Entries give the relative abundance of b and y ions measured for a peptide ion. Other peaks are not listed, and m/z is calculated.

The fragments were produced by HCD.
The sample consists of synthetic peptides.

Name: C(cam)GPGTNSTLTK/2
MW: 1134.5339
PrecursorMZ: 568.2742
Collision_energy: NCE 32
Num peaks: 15
147.113 13 y1+
218.059 29 b2+
248.160 18 y2+
315.112 8 b3+
361.245 6 y3+
372.134 2 b4+
459.748 100 y9++
462.292 5 y4+
488.259 9 y10++
549.324 7 y5+
663.367 17 y6+
764.415 16 y7+
821.436 36 y8+
918.489 59 y9+
975.511 17 y10+

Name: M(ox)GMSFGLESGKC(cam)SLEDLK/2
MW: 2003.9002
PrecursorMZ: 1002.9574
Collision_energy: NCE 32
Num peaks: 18
147.113 77 y1+
205.064 69 b2+
260.197 100 y2+
336.105 74 b3+
375.224 38 y3+
423.137 24 b4+
504.266 25 y4+
704.383 27 y6+
835.409 34 y15++
929.440 29 y17++
992.508 24 y8+
1049.530 50 y9+
1136.562 69 y10+
1265.604 75 y11+
1378.688 40 y12+
1435.710 85 y13+
1582.778 32 y14+
1669.810 51 y15+

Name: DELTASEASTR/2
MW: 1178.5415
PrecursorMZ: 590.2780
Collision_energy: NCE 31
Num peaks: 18
175.119 4 y1+
245.077 92 b2+
276.167 2 y2+
325.659 1 y6++
358.161 16 b3+
361.177 1 y7++
363.199 8 y3+
411.701 1 y8++
434.236 18 y4+
459.209 10 b4+
468.243 2 y9++
530.246 1 b5+
563.278 17 y5+
617.278 1 b6+
650.310 63 y6+
721.348 77 y7+
822.395 100 y8+
935.479 26 y9+

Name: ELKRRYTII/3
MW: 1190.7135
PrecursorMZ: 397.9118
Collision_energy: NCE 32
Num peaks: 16
132.102 100 y1+
243.134 1 b2+
245.186 3 y2+
264.169 1 b4++
342.219 7 b5++
346.234 1 y3+
371.229 1 b3+
411.253 3 y6++
423.751 12 b6++
474.275 74 b7++
475.301 28 y7++
527.330 1 b4+
530.817 22 b8++
531.843 24 y8++
665.398 2 y5+
947.542 4 b7+